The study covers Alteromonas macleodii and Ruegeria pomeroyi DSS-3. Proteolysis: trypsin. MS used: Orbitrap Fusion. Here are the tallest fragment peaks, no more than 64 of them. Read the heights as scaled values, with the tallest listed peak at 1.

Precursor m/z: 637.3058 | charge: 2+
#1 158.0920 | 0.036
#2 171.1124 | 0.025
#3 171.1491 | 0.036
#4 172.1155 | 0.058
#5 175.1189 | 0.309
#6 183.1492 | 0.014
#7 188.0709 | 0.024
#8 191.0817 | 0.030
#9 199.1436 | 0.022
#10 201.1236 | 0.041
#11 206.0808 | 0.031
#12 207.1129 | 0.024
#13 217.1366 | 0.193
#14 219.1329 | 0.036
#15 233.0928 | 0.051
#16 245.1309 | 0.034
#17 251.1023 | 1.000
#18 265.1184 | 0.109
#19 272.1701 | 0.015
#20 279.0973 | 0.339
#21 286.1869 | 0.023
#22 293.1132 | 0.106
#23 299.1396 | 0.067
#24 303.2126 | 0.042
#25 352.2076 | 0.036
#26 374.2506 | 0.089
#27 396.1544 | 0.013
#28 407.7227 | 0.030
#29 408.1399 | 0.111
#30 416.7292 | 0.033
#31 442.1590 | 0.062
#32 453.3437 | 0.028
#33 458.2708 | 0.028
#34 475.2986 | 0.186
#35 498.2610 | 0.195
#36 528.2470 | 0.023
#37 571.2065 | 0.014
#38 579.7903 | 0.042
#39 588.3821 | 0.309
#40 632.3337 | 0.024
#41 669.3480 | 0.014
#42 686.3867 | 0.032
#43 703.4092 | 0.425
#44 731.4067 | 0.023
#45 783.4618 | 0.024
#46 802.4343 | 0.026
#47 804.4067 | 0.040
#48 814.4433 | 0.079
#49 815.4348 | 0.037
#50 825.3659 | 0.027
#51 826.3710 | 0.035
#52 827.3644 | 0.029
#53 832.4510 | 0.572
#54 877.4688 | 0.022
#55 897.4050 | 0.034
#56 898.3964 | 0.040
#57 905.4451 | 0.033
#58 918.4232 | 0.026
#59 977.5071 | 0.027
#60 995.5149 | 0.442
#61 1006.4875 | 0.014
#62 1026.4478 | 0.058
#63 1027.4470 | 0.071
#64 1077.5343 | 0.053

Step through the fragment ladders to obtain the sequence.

Converting the precursor at m/z 637.3058 (2+) to neutral mass gives 1272.597 Da.

y series from the C-terminal end, starting value H2O + H+ (19.018):
y1 175.1189: +156.1011 = R
y2 303.2126: +128.0937 = K
y3 374.2506: +71.0380 = A
y4 475.2986: +101.0480 = T
y5 588.3821: +113.0835 = L/I
y6 703.4092: +115.0271 = D
y7 832.4510: +129.0418 = E
y8 995.5149: +163.0639 = Y
Final y -> MH+: 278.09 = possibly D + Y, or F + M, or M + M(+15.99) (order not shown)

b series (read from the N-terminus; start 1.007, a proton):
b2 279.0973: +278.0900 = possibly D + Y, or F + M, or M + M(+15.99) (order not shown)
b3 442.1590: +163.0617 = Y
b4 571.2065: +129.0475 = E

Partial sequence: {278.0900}YEDLTAKR. Read L as L or I.

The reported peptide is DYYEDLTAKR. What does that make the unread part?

DY weighs 278.090, for the gap of 278.0900.
The peptide's calculated mass is 1272.599 Da.

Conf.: 99%
Peak assignments:
y1-NH3 158.0920
y1 175.1189
a2 251.1023
YE-CO internal 265.1184
b2 279.0973
y2-NH3 286.1869
YE internal 293.1132
y2 303.2126
y6 2+ 352.2076
y3 374.2506
y7-H2O 2+ 407.7227
YED internal 408.1399
y7 2+ 416.7292
b3 442.1590
y4-NH3 458.2708
y4 475.2986
y8 2+ 498.2610
b4 571.2065
y9 2+ 579.7903
y5 588.3821
y6-NH3 686.3867
y6 703.4092
y7-H2O 814.4433
y7 832.4510
y8-H2O 977.5071
y8 995.5149